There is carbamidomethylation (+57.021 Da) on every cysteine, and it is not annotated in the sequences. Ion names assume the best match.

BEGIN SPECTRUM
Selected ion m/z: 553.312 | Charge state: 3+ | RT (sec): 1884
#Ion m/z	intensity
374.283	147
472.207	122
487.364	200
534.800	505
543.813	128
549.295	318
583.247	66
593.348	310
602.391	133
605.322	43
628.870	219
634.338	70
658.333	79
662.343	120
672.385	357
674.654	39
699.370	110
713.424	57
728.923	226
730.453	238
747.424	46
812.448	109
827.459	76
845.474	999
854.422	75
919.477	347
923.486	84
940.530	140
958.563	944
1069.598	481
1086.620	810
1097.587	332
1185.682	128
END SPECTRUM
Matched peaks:
374.283: y3
472.207: int(IDQD)
487.364: y4
534.800: y9-H2O^2
543.813: y9^2
593.348: y10^2
602.391: y5
628.870: y11^2
672.385: y12^2
713.424: y6-NH3
728.923: y13^2
730.453: y6
827.459: y7-H2O
845.474: y7
958.563: y8
1069.598: y9-NH3
1086.620: y9
1185.682: y10
Rank 1: SNLSAVQIDQDLKVK 99%
Modifications: none
Backbone bonds with an ion: 11 of 14
Precursor neutral mass: 1656.914 Da
Residues whose order the peaks leave open: S1-N2, K13-K15

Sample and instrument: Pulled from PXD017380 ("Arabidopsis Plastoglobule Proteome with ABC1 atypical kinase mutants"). Species sampled: Arabidopsis thaliana. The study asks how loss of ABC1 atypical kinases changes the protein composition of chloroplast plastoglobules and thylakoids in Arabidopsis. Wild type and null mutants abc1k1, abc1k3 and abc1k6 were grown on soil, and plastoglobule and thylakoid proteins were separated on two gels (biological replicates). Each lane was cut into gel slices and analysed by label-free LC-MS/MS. The sample: strain: Col-0; time: 2.5 weeks growth; medium: soil, 16 hour photoperiod. The enzyme used for digestion was trypsin. The data come from Q Exactive.